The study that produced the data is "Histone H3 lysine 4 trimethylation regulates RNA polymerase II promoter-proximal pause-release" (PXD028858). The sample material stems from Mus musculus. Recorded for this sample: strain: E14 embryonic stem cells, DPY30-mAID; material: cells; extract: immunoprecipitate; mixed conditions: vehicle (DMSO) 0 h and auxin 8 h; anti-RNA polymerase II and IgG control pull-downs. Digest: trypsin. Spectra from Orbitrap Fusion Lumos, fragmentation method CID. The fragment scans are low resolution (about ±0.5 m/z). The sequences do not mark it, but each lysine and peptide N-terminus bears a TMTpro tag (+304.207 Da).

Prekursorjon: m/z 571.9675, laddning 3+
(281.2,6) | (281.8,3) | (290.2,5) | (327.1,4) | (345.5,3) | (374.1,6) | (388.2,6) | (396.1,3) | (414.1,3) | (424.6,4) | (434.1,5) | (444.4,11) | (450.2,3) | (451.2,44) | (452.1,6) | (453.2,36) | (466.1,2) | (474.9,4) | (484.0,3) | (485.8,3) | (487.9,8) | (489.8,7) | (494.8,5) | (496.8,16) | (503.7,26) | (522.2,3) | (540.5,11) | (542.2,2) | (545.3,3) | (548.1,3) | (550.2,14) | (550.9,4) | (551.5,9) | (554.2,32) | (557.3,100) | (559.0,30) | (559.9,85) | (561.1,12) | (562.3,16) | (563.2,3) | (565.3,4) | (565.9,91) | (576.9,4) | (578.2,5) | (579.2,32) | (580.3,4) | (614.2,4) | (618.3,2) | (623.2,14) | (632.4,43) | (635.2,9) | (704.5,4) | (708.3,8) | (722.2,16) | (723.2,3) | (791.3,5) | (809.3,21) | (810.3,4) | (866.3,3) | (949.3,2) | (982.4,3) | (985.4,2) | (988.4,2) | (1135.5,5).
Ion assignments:
444.4 y6-H2O^2
451.2 y1
452.1 y1 isotope
453.2 y6^2
496.8 y7^2
503.7 b9^2
540.5 y8^2
550.2 a3
562.3 y2-NH3
563.2 y2-NH3 isotope
565.9 prec-H2O^3
578.2 b3
579.2 y2
580.3 y2 isotope
623.2 b11-H2O^2
632.4 b11^2
635.2 b4
708.3 y3
722.2 b5
723.2 b5 isotope
791.3 b6-H2O
809.3 b6
810.3 b6 isotope
866.3 b7
949.3 b8
1135.5 b10
Putative peptide: EGSGSSGT(-18.01)GEQK
Reliability: 65%
Other possibilities: EGSGSS(-18.01)GTGEQK, 15%
Neutral mass: 1712.881 Da